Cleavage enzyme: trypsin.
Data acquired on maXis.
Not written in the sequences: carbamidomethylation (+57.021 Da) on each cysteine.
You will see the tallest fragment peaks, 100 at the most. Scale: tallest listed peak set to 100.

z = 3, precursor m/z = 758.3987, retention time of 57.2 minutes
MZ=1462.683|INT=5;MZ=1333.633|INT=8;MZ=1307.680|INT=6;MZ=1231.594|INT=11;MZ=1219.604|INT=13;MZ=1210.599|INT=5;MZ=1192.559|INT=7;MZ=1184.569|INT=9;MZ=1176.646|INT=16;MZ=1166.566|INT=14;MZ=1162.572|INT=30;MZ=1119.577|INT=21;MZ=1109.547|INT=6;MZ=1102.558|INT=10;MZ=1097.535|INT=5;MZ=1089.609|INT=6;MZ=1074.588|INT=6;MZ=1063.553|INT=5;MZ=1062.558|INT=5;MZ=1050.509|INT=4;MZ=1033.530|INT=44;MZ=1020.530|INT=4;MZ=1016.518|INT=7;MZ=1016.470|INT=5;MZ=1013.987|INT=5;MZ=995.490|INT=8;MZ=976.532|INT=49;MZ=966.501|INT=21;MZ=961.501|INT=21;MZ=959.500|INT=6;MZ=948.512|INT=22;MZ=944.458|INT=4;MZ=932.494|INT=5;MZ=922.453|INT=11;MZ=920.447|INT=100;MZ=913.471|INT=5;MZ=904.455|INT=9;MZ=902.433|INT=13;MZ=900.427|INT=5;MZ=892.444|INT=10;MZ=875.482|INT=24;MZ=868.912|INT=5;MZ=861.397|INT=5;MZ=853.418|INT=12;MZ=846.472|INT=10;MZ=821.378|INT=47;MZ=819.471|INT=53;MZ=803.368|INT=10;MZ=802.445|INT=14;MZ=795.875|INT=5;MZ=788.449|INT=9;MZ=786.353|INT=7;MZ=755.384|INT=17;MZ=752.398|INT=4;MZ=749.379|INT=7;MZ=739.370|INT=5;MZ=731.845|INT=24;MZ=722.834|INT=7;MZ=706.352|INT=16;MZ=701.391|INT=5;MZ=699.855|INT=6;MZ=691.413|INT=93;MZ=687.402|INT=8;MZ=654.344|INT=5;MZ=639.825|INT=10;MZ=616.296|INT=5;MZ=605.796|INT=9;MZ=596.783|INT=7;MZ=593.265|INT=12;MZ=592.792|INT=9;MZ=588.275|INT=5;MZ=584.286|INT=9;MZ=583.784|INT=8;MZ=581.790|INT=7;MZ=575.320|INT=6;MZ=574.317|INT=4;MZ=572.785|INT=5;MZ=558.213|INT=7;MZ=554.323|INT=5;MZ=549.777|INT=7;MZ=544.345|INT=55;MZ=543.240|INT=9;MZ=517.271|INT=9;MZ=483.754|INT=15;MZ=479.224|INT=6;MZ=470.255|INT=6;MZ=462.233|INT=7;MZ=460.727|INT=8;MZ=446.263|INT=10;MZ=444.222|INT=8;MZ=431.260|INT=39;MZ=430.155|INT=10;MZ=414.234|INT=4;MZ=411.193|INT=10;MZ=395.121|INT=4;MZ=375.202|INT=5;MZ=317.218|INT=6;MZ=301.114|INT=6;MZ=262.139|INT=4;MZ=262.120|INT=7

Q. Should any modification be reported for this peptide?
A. No, there is none to report.

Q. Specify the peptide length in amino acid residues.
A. Number of residues: 21.

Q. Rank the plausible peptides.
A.
#1 LGRPEENGLMSITSTLQAIDK, probability 0.99

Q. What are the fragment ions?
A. 262.139 = y2; 301.114 = internal-ENG; 414.234 = internal-TLQA; 430.155 = internal-EENG; 446.263 = y4; 483.754 = b9^2+; 574.317 = y5; 583.784 = b11-H2O^2+; 584.286 = b11-H2O^2+ isotope; 592.792 = b11^2+; 654.344 = y12^2+; 687.402 = y6; 699.855 = b13^2+; 752.398 = precursor-H2O^3+; 788.449 = y7; 853.418 = b8; 875.482 = y8; 959.500 = y9-NH3; 966.501 = b9; 976.532 = y9; 1089.609 = y10; 1097.535 = b10; 1166.566 = b11-H2O; 1176.646 = y11; 1184.569 = b11; 1307.680 = y12

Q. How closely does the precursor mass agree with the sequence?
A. Theoretical m/z 758.3984; mass error +0.4 ppm.

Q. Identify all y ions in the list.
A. y2, y4, y5, y6, y7, y8, y9, y10, y11 and y12.

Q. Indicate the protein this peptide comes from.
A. Nuclear transport factor 2 (NTF2) family protein with RNA binding (RRM-RBD-RNP motifs) domain-containing protein (At3g25150, F4J8X6), residues 147 to 167; number of other genes with the same peptide: 5.